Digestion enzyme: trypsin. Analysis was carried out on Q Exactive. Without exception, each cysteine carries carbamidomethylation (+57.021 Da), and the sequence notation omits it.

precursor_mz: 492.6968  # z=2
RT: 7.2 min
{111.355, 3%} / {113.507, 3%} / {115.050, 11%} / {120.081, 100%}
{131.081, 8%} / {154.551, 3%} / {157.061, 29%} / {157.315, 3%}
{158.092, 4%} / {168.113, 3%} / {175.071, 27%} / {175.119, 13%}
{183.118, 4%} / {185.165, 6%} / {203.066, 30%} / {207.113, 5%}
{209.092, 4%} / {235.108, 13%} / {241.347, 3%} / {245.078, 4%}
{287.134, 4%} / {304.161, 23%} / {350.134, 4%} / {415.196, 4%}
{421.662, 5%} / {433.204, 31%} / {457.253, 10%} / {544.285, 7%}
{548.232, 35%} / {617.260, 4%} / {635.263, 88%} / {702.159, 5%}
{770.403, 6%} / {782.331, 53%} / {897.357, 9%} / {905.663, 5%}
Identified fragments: 175.119 = y1 +R | 304.161 = y2 +E | 433.204 = y3 +E | 548.232 = y4 +D | 635.263 = y5 +S | 782.331 = y6 +F | 897.357 = y7 +D | 203.066 = b2 +SD | 350.134 = b3 +F | 158.092 = y1-17 | 287.134 = y2-17 | 415.196 = y3-18 | 175.071 = a2 | 207.113 = int(FS-28) | 235.108 = int(FS) | 245.078 = int(DE) | 120.081 = immonium F
Putative peptide: SDFSDEER (99%)
PTMs: none | Calculated mass: 983.3832 Da | Error: -4.2 ppm | Intensity explained: 79% | Bond coverage: 7 of 7 | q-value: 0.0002